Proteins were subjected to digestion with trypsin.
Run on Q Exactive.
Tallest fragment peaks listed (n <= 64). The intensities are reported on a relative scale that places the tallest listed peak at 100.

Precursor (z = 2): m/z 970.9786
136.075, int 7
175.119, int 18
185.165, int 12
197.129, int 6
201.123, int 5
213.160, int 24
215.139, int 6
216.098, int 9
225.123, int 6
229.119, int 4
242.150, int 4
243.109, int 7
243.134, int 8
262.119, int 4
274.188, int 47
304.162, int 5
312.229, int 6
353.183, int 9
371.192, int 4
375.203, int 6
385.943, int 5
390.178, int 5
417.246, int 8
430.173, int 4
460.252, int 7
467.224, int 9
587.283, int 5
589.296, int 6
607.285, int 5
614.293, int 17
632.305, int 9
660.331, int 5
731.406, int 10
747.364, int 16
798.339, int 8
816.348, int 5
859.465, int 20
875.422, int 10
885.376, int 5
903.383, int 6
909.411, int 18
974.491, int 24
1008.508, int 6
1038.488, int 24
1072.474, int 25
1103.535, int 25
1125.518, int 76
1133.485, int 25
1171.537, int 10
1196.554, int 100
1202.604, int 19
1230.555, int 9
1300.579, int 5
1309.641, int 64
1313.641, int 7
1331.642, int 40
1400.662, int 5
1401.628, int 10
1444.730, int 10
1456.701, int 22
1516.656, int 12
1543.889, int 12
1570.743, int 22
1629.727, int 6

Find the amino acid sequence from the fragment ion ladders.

The neutral mass of the precursor (m/z 970.9786, 2+) is 1939.943 Da.

From a start of water plus a proton (19.018), the y ions read from the C-terminal end:
y1 175.119: +156.101 = R
y2 274.188: +99.069 = V
y(n) 460.252: +186.064 = maybe W, or A + D, or E + G; order not shown
y(n) 589.296: +129.044 = E
y(n) 660.331: +71.035 = A
y(n) 747.364: +87.033 = S
y(n) 875.422: +128.058 = Q
y(n) 1038.488: +163.066 = Y
y(n) 1125.518: +87.030 = S
y(n) 1196.554: +71.036 = A
y(n) 1309.641: +113.087 = L/I
y(n) 1456.701: +147.060 = F
y(n) 1570.743: +114.042 = N
End of the y ladder to MH+: 370.21 = an open gap

Here is the b series, read from the N-terminus and starting from a proton (1.007):
b2 243.134: +242.127 = maybe E + L/I, or K + N; order not shown
b3 371.192: +128.058 = Q
b5 632.305: +261.113 = maybe F + N; order not shown

Combined: <gap 242.127>QNFLASYQSAE<gap 186.064>VR. These steps give only the mass of each gap. Any L could be I.

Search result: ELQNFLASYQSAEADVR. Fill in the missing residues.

- EL: calculated 242.127, observed 242.127
- AD: calculated 186.064, observed 186.064
The whole peptide comes to 1939.928 Da, against 1939.943 measured.

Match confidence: fairly high
Peak annotations: [(136.075, "imm(Y)"), (175.119, "y1"), (215.139, "a2"), (216.098, "internal QS"), (225.123, "b2-H2O"), (242.150, "internal LQ"), (243.109, "internal QN"), (243.134, "b2"), (262.119, "internal NF"), (274.188, "y2"), (353.183, "b3-H2O"), (371.192, "b3"), (375.203, "internal NFL"), (390.178, "internal QNF"), (460.252, "y4"), (467.224, "b4-H2O"), (589.296, "y5"), (614.293, "b5-H2O"), (632.305, "b5"), (660.331, "y6"), (747.364, "y7"), (875.422, "y8"), (1038.488, "y9"), (1125.518, "y10"), (1196.554, "y11"), (1309.641, "y12"), (1456.701, "y13"), (1570.743, "y14")]
Probably mixed in: EYHEGSISFTVSQIEVEDQSQVLER, 3+, precursor 970.46. Ions: y2 304.162, y3 417.246, b3 430.173, y6 731.406, b7 816.348, y7 859.465, b8 903.383, y8 974.491, y9 1103.535, y10 1202.604, y11 1331.642, y12 1444.730